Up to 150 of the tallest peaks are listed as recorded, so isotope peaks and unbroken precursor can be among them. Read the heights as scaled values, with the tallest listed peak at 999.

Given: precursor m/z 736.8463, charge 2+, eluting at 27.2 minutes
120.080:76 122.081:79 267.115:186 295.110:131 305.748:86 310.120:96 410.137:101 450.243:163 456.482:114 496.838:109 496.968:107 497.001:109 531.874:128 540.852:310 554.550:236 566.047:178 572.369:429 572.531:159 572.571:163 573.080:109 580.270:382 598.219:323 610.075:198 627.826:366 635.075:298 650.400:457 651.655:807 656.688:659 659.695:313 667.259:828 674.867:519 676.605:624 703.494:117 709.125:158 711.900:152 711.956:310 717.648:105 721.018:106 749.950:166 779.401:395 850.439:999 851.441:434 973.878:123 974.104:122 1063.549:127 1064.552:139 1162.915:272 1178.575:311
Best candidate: M(+15.99)FDNVASLEFQR (fairly confident, 90%)
Modified residues: oxidation on M1
Elemental formula: C64H97N17O21S
Calculated mass: 1471.6766 Da
Cleavages seen: 5 of 11
Neutral mass: 1471.678 Da
Residues the ladder does not order: M1-F2, N4-V5, S7-E9, F10-R12
Annotation: y3 450.243; y6 779.401; y7 850.439; y9 1063.549; y10 1178.575; b2 295.110; b3 410.137; a2 267.115; imm(F) 120.080; y7 isotope 851.441; y9 isotope 1064.552

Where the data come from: Derived from Spironucleus salmonicida. Experimental condition: extract: native anti-HA co-immunoprecipitation eluate. Protease used: trypsin. Data acquired on Orbitrap Fusion Lumos.